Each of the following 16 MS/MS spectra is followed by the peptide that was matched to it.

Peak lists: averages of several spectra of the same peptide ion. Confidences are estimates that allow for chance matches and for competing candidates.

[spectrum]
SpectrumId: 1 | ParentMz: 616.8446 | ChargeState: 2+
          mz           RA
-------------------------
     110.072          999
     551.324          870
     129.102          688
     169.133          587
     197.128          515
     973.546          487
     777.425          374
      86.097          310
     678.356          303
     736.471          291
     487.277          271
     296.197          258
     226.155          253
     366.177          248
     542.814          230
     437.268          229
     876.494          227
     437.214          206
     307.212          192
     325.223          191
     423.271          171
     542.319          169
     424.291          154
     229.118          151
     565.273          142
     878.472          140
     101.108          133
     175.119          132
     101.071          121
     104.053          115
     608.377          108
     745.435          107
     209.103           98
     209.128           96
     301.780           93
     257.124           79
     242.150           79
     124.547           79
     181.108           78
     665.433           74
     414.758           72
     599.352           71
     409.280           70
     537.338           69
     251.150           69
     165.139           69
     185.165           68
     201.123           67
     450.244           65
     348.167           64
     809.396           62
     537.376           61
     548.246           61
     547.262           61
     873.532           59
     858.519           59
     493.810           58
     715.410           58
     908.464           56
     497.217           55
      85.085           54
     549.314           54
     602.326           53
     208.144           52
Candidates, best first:
1. KPVVVC[+57.0215]FLDR - 0.90
Fragment ions:
86.097 → immonium L/I
226.155 → b2
307.212 → b3-H2O
325.223 → b3
424.291 → b4
101.108 → a1
175.119 → y1
209.128 → b2-NH3
809.396 → y6
908.464 → y7
208.144 → b2-H2O

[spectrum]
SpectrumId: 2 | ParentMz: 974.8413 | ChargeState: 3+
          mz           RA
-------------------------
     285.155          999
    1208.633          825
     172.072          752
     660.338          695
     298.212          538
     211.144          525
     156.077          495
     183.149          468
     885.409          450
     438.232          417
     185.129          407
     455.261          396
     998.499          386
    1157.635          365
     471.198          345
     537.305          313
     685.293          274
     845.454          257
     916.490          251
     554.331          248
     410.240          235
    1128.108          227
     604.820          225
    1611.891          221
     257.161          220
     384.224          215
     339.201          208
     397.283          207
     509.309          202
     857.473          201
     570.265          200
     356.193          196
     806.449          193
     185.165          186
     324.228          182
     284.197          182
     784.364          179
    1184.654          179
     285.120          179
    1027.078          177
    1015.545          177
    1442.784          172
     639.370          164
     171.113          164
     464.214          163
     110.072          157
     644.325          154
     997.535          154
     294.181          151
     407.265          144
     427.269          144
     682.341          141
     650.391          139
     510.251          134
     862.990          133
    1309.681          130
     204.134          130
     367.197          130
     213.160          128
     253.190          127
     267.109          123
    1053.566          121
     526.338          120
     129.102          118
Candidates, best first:
1. LAIVSTSNAGTPLTTDATPLLTVDVWEH - 0.99
Fragment ions:
1208.633 → y10
298.212 → b3
156.077 → y1
885.409 → y7
185.129 → b2
998.499 → y8
471.198 → y3
685.293 → y5
604.820 → y10++
397.283 → b4
857.473 → b9
570.265 → y4
324.228 → PLL internal
284.197 → AIV internal
784.364 → y6
285.120 → y2
1015.545 → b11
639.370 → PLLTVD internal
110.072 → immonium H
997.535 → b11-H2O
1309.681 → y11
267.109 → y2-H2O

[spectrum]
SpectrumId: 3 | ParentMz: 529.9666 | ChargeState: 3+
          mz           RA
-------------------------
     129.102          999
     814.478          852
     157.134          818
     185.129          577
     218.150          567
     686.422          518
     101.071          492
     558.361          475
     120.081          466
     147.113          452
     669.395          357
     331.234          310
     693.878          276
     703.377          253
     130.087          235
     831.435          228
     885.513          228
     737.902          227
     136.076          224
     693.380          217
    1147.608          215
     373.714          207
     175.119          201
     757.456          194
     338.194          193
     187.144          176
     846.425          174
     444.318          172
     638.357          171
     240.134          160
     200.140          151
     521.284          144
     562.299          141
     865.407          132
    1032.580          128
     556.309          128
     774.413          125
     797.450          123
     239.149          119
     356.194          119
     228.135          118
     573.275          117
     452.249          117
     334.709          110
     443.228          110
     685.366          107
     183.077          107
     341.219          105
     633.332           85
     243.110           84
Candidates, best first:
1. LAQKDFAGAQNLLAK - 0.99
Fragment ions:
129.102 → y1-H2O
814.478 → y8
157.134 → a2
185.129 → b2
218.150 → y2
686.422 → y6
101.071 → immonium Q
558.361 → y5
120.081 → immonium F
147.113 → y1
669.395 → y6-NH3
331.234 → y3
693.878 → y13-NH3++
703.377 → b6
130.087 → y1-NH3
831.435 → b8
885.513 → y9
737.902 → y14++
693.380 → y13-H2O++
1147.608 → y11
757.456 → y7
444.318 → y4
638.357 → y12++
200.140 → y2-H2O
1032.580 → y10
556.309 → b5
774.413 → b7
797.450 → y8-NH3
356.194 → QNL internal
228.135 → NL internal
443.228 → b9-NH3++
685.366 → b6-H2O
341.219 → NLL internal
243.110 → QN internal

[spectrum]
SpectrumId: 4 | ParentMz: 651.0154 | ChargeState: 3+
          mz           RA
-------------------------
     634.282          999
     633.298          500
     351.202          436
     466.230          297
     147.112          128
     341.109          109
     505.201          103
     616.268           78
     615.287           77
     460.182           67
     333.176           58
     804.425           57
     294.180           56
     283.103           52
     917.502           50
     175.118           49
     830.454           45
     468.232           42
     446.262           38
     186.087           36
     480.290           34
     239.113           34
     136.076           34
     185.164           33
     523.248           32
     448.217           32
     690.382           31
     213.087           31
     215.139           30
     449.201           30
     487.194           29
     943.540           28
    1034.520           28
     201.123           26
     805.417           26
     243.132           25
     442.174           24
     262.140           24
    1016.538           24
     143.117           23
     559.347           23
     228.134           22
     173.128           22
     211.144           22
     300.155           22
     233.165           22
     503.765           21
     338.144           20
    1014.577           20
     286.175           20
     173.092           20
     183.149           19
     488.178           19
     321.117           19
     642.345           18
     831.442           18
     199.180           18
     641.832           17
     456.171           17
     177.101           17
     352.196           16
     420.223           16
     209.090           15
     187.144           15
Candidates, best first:
1. KITHPDQDVLNMLLADK - 0.90
Fragment ions:
147.112 → y1
333.176 → y3
804.425 → y7
917.502 → y8
468.232 → b8++
446.262 → y4
480.290 → b4
690.382 → y6
1034.520 → b9
805.417 → y7 iso1
262.140 → y2
559.347 → y5

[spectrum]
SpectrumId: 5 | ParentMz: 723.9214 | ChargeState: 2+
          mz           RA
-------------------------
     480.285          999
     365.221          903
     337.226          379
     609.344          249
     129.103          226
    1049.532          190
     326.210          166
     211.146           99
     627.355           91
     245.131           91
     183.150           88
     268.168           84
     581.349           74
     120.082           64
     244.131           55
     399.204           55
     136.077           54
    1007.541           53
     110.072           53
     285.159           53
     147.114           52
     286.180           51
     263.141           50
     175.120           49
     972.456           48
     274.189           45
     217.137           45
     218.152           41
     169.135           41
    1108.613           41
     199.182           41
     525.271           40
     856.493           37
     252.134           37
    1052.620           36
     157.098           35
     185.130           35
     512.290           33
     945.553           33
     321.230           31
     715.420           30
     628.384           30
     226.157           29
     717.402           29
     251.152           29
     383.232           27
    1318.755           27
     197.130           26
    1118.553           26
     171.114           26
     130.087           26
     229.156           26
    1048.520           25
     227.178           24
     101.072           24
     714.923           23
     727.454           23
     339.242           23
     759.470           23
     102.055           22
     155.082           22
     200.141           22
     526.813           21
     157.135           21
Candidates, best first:
1. KPIYWILSEVAK - 0.90
Fragment ions:
129.103 → y1-H2O
136.077 → immonium Y
147.114 → y1
218.152 → y2
1108.613 → y9
945.553 → y8
321.230 → b3-H2O
715.420 → p-NH3++
226.157 → b2
1318.755 → y11
130.087 → y1-NH3
714.923 → p-H2O++
339.242 → b3
759.470 → y7
102.055 → immonium E
200.141 → y2-H2O

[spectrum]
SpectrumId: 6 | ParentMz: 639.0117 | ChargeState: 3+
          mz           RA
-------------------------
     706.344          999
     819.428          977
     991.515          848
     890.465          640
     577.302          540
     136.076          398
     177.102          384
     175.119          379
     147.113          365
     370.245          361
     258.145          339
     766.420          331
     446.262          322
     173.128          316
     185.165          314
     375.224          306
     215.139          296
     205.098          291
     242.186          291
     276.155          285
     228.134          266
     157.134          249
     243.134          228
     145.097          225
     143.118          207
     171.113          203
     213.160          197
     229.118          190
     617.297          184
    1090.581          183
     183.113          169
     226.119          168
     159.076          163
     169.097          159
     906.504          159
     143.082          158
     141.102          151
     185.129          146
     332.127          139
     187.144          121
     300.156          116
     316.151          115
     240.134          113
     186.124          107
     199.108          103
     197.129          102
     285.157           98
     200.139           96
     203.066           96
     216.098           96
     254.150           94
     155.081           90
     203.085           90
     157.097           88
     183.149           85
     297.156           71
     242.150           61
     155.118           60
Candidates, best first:
1. LKQPAN[+0.9840]ATVTAIEMAVEK - 0.99
Fragment ions:
706.344 → y6
819.428 → y7
991.515 → y9
890.465 → y8
577.302 → y5
147.113 → y1
370.245 → b3
258.145 → y2-H2O
446.262 → y4
375.224 → y3
215.139 → IE-CO internal
242.186 → b2
276.155 → y2
157.134 → AI-CO internal
243.134 → IE internal
143.118 → AV-CO internal
171.113 → AV internal
229.118 → VE internal
1090.581 → y10
226.119 → QP internal
169.097 → PA internal
906.504 → b9-H2O
141.102 → PA-CO internal
185.129 → AI internal
332.127 → EMA internal
300.156 → AVE internal
203.085 → MA internal
297.156 → QPA internal

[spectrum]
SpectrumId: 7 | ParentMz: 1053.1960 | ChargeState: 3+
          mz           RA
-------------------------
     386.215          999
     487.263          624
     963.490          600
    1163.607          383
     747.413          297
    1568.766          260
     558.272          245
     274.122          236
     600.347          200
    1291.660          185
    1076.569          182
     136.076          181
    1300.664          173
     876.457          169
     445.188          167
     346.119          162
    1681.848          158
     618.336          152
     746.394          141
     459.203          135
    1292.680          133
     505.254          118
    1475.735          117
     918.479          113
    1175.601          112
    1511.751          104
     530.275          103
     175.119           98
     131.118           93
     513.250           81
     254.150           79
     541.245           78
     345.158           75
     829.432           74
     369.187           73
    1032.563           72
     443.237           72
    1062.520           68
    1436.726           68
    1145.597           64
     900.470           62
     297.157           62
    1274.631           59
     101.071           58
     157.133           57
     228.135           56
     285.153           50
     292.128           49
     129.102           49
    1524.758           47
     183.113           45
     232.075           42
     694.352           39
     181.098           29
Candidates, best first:
1. LC[+57.0215]ANVPAQHAIQ[+0.9840]TALGGYQSISEFITPGGR - 0.98
Fragment ions:
386.215 → y4
487.263 → y5
963.490 → y9
1163.607 → y11
747.413 → y7
1568.766 → y15
558.272 → b5
274.122 → b2
600.347 → y6
1291.660 → y12
1076.569 → y10
136.076 → immonium Y
1300.664 → y25++
876.457 → y8
445.188 → C[+57.0215]ANV internal
346.119 → C[+57.0215]AN internal
1681.848 → y16
618.336 → PAQHAI internal
459.203 → b4
1292.680 → y12 iso1
505.254 → PAQHA internal
1175.601 → b11
1511.751 → y14
530.275 → y10-NH3++
175.119 → y1
541.245 → b5-NH3
345.158 → b3
369.187 → y4-NH3
1062.520 → b10
1436.726 → y13-H2O
1145.597 → y11-H2O
297.157 → PAQ internal
1274.631 → y12-NH3
101.071 → immonium Q
228.135 → LGG internal
285.153 → ANV internal
292.128 → YQ internal
232.075 → C[+57.0215]A internal

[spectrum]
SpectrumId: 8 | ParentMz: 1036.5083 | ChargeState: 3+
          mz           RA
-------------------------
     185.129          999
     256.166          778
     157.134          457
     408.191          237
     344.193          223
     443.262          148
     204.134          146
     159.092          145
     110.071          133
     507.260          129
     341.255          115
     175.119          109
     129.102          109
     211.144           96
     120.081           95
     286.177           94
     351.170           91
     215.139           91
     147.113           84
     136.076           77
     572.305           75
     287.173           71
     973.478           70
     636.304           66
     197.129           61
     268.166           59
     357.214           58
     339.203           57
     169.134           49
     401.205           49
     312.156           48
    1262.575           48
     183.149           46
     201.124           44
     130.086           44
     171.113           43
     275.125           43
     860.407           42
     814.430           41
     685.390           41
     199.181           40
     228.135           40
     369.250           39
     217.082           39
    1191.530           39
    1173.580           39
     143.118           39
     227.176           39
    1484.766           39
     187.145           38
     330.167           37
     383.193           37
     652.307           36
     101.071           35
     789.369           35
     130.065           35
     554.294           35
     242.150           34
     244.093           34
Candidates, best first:
1. LAAITDWTAENVHHAIQATADELEVGM[+15.9949]GK - 0.90
Fragment ions:
185.129 → b2
256.166 → b3
157.134 → a2
408.191 → y4
344.193 → y4-CH4SO
443.262 → y5-CH4SO
204.134 → y2
159.092 → immonium W
110.071 → immonium H
507.260 → y5
341.255 → a4
129.102 → y1-H2O
286.177 → AIT internal
351.170 → y3
215.139 → IT internal
147.113 → y1
572.305 → y6-CH4SO
287.173 → y3-CH4SO
636.304 → y6
197.129 → IT-H2O internal
268.166 → AIT-H2O internal
357.214 → AAIT internal
401.205 → AITD internal
312.156 → ITD-H2O internal
130.086 → y1-NH3
275.125 → HH internal
814.430 → y8-CH4SO
685.390 → y7-CH4SO
369.250 → b4
217.082 → TD internal
1484.766 → y15-CH4SO
187.145 → IT-CO internal
330.167 → ITD internal
101.071 → immonium Q
242.150 → IQ internal
244.093 → EN internal

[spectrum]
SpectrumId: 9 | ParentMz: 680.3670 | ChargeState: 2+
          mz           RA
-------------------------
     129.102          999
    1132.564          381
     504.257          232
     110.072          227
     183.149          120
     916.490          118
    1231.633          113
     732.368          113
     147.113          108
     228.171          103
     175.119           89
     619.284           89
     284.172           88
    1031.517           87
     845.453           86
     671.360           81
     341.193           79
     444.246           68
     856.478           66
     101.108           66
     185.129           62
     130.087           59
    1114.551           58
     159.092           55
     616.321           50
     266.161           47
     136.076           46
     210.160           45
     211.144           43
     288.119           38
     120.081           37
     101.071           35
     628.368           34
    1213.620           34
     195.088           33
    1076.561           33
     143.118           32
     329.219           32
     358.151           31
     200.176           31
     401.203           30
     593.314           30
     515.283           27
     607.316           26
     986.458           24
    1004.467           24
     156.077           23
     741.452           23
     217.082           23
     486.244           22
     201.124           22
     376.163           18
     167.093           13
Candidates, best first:
1. KVTDALLDYGHK - 0.99
Fragment ions:
129.102 → y1-H2O
1132.564 → y10
504.257 → y4
110.072 → immonium H
916.490 → y8
1231.633 → y11
732.368 → y6
147.113 → y1
228.171 → b2
619.284 → y5
284.172 → y2
1031.517 → y9
845.453 → y7
671.360 → p-H2O++
341.193 → y3
444.246 → b4
856.478 → b8
101.108 → a1
185.129 → AL internal
130.087 → y1-NH3
1114.551 → y10-H2O
616.321 → y11++
266.161 → y2-H2O
136.076 → immonium Y
210.160 → b2-H2O
211.144 → b2-NH3
288.119 → TDA internal
628.368 → b6
1213.620 → b11
195.088 → GH internal
1076.561 → b10
329.219 → b3
358.151 → YGH internal
200.176 → a2
401.203 → TDAL internal
515.283 → b5
607.316 → b11++
741.452 → b7
217.082 → TD internal
486.244 → y4-H2O
201.124 → VT internal
167.093 → GH-CO internal

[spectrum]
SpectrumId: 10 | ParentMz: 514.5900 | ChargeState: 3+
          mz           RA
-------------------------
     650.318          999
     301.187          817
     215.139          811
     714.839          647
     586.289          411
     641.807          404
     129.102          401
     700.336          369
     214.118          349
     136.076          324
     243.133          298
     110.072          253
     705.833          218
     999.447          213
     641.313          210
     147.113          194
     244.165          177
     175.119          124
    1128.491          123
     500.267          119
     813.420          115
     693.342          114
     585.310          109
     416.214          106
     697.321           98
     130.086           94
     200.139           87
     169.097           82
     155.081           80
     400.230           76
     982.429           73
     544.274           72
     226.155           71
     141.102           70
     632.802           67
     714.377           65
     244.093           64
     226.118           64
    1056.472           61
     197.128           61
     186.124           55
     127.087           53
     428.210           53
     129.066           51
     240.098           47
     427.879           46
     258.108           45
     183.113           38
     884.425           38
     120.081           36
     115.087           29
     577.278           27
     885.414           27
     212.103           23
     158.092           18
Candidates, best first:
1. LEQGDREGLQDGPK - 0.99
Fragment ions:
650.318 → y12++
301.187 → y3
215.139 → a2
714.839 → y13++
586.289 → y11++
641.807 → y12-NH3++
129.102 → y1-H2O
243.133 → b2
705.833 → y13-H2O++
147.113 → y1
244.165 → y2
500.267 → y9++
416.214 → y4
130.086 → y1-NH3
155.081 → GP internal
544.274 → y5
226.155 → y2-H2O
714.377 → y7
244.093 → QD internal
127.087 → GP-CO internal
428.210 → b4
240.098 → EQ-H2O internal
258.108 → EQ internal
577.278 → y11-H2O++
885.414 → b8

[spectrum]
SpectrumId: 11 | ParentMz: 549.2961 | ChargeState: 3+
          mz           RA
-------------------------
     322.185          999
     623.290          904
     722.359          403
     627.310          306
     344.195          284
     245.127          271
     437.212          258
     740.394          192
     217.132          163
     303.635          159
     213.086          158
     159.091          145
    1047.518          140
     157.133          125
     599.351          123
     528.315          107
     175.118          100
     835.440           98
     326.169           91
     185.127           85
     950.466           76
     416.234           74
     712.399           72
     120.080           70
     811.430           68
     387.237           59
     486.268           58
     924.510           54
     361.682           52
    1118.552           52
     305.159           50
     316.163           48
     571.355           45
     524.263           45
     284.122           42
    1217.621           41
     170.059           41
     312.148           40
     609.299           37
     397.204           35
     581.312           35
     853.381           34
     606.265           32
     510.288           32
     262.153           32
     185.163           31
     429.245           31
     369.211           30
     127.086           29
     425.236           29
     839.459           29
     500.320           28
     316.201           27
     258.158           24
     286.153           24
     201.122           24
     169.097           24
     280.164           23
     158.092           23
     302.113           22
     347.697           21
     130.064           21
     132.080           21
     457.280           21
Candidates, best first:
1. LAPFVAPDIVWDFR - 0.99
Fragment ions:
322.185 → y2
623.290 → y4
722.359 → y5
627.310 → PFVAPD internal
344.195 → PFV internal
245.127 → PF internal
437.212 → y3
217.132 → PF-CO internal
303.635 → y4-NH3++
213.086 → PD internal
159.091 → immonium W
1047.518 → y8
157.133 → a2
599.351 → b6
528.315 → b5
175.118 → y1
835.440 → y6
326.169 → PDI internal
185.127 → b2
950.466 → y7
120.080 → immonium F
811.430 → b8
924.510 → b9
361.682 → y5++
1118.552 → y9
305.159 → y2-NH3
316.163 → APF internal
571.355 → a6
524.263 → y8++
284.122 → APD internal
1217.621 → y10
312.148 → y4++
397.204 → APDI internal
606.265 → y4-NH3
429.245 → b4
425.236 → PDIV internal
500.320 → a5
258.158 → VW-CO internal
286.153 → VW internal
169.097 → AP internal
158.092 → y1-NH3
302.113 → WD internal

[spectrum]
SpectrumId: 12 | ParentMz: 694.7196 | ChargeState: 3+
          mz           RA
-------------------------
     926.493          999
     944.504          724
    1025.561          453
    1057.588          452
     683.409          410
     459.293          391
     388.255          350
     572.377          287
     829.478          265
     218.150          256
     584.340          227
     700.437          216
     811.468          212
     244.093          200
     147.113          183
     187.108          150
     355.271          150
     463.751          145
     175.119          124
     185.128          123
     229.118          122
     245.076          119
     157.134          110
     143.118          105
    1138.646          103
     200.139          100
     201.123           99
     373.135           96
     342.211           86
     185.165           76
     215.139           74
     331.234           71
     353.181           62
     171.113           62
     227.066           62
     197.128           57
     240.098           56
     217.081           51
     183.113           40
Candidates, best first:
1. KLINDVQDVLDEQLAGLAK - 0.99
Fragment ions:
926.493 → b8
944.504 → y9
1025.561 → b9
1057.588 → y10
683.409 → b6
459.293 → y5
388.255 → y4
572.377 → y6
829.478 → y8
218.150 → y2
584.340 → b5
700.437 → y7
811.468 → b7
244.093 → QD internal
147.113 → y1
355.271 → b3
463.751 → b8++
185.128 → LA internal
229.118 → LD internal
245.076 → DE internal
157.134 → LA-CO internal
143.118 → GL-CO internal
1138.646 → b10
200.139 → y2-H2O
201.123 → y2-NH3
373.135 → DEQ internal
342.211 → b6++
331.234 → y3
171.113 → GL internal
227.066 → DE-H2O internal
217.081 → DE-CO internal

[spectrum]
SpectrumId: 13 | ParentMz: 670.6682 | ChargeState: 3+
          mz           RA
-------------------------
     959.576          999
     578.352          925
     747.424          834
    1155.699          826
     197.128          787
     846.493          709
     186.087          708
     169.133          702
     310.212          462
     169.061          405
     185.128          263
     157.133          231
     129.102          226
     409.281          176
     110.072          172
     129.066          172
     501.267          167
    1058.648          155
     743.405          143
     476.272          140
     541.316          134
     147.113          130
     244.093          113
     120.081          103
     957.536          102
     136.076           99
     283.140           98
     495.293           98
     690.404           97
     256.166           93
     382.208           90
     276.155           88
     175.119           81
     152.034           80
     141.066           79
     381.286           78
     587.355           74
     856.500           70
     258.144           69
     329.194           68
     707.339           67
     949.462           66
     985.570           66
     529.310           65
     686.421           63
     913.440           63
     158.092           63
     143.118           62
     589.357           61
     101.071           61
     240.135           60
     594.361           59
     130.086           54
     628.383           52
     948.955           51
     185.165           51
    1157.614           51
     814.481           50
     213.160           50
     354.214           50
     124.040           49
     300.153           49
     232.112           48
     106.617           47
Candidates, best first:
1. LAALDLHAYWM[+15.9949]AHPQEK - 0.90
Fragment ions:
185.128 → b2
157.133 → a2
129.102 → y1-H2O
110.072 → immonium H
501.267 → y4
147.113 → y1
136.076 → immonium Y
256.166 → b3
276.155 → y2
258.144 → y2-H2O
949.462 → y16++ iso1
913.440 → y15++
101.071 → immonium Q
130.086 → y1-NH3
948.955 → y16++

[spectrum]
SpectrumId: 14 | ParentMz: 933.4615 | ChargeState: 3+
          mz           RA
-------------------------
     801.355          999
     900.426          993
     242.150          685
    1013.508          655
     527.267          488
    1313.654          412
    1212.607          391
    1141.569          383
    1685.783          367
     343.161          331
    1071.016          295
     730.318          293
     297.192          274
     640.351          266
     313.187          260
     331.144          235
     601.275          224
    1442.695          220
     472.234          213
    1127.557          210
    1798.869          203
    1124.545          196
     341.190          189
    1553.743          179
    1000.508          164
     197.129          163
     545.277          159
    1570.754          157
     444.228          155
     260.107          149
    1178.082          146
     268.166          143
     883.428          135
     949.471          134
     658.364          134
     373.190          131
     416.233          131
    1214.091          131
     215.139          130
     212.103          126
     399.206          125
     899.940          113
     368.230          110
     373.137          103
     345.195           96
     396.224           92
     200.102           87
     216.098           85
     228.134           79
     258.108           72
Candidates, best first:
1. LGAMATIN[+0.9840]QVIDQETAQLVAEEMGHK - 0.99
Fragment ions:
801.355 → y7
900.426 → y8
242.150 → b3
1013.508 → y9
527.267 → b6-H2O
1313.654 → y12
1212.607 → y11
1141.569 → y10
1685.783 → y15
343.161 → N[+0.9840]QV internal
1071.016 → y19++
730.318 → y6
640.351 → b7-H2O
313.187 → AQL internal
331.144 → GAMA internal
601.275 → y5
1442.695 → y13
472.234 → y4
1127.557 → y20++
1798.869 → y16
1124.545 → y10-NH3
341.190 → y3
1000.508 → b10
197.129 → TI-H2O internal
545.277 → b6
1570.754 → y14
444.228 → b5
260.107 → GAM internal
1178.082 → y21++
883.428 → b9-H2O
949.471 → y17++
658.364 → b7
373.190 → b4
416.233 → a5
215.139 → TI internal
899.940 → y16++
373.137 → DQE internal
345.195 → a4
200.102 → AQ internal
228.134 → QV internal
258.108 → QE internal

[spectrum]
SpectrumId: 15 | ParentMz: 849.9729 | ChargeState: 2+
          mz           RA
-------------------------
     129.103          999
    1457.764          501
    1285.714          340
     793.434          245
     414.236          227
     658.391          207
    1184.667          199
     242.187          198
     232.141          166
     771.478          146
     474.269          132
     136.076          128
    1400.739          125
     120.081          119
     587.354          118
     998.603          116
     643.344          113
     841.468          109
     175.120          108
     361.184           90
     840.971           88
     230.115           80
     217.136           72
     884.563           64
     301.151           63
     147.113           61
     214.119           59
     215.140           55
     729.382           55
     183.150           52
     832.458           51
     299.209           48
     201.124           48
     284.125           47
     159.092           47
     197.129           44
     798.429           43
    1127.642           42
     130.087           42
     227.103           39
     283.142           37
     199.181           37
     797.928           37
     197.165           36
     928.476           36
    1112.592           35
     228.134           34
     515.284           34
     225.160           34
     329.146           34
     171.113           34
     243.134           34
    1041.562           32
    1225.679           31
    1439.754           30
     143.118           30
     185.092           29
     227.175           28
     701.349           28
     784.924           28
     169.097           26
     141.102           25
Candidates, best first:
1. LKGN[+0.9840]TGENLLALLEGR - 0.99
Fragment ions:
1457.764 → y14
1285.714 → y12
793.434 → y15++
414.236 → b4
658.391 → y6
1184.667 → y11
242.187 → b2
232.141 → y2
771.478 → y7
474.269 → y4
1400.739 → y13
587.354 → y5
998.603 → y9
841.468 → p-NH3++
175.120 → y1
361.184 → y3
840.971 → p-H2O++
884.563 → y8
301.151 → KGN[+0.9840] internal
215.140 → LE-CO internal
729.382 → y14++
299.209 → b3
1127.642 → y10
199.181 → LL-CO internal
928.476 → b9
1112.592 → b11
228.134 → NL internal
515.284 → b5
225.160 → b2-NH3
243.134 → LE internal
1041.562 → b10
1225.679 → b12
1439.754 → y14-H2O
227.175 → LL internal
701.349 → b7
784.924 → y15-NH3++

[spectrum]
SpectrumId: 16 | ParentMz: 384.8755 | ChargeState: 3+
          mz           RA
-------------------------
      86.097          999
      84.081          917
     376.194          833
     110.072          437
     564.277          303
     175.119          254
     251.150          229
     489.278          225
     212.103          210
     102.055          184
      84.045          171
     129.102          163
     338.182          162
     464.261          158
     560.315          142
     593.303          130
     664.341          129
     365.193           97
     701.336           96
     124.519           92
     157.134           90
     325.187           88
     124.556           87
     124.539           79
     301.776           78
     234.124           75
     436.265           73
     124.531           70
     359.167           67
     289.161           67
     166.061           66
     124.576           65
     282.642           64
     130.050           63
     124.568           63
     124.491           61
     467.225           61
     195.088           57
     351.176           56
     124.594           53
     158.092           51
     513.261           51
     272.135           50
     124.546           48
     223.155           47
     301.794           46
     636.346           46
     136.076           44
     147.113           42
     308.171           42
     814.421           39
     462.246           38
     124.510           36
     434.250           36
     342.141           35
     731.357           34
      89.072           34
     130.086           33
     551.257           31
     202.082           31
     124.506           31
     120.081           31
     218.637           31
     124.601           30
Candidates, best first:
1. LHGGVEAISNR - 0.99
Fragment ions:
86.097 → immonium L/I
376.194 → y3
110.072 → immonium H
175.119 → y1
251.150 → b2
489.278 → y4
102.055 → immonium E
84.045 → immonium E-H2O
464.261 → b5
560.315 → y5
593.303 → b6
664.341 → b7
365.193 → b4
436.265 → a5
359.167 → y3-NH3
289.161 → y2
195.088 → HG internal
351.176 → HGGV internal
158.092 → y1-NH3
272.135 → y2-NH3
223.155 → a2
636.346 → a7
308.171 → b3
202.082 → SN internal

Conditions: The sample was sourced from Escherichia coli. Fragmentation technique: HCD.